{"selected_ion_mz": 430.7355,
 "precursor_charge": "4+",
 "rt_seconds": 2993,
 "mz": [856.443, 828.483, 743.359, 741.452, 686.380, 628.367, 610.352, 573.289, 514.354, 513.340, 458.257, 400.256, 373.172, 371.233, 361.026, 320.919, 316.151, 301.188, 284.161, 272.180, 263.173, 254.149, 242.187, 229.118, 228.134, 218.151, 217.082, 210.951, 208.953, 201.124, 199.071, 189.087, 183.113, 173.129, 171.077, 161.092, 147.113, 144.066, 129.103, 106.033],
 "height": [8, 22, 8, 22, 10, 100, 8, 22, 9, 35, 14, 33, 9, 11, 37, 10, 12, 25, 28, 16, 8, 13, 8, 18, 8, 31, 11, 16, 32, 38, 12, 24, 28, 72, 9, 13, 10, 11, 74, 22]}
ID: none found

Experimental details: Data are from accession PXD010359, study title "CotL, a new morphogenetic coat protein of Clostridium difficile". Sample organism: Clostridioides difficile 630. Sample conditions: strain: 630; material: spores; extract: total spore proteins, urea 8 M. For digestion, trypsin was used. Mass spectrometer: Q Exactive HF. Fragmentation method: HCD.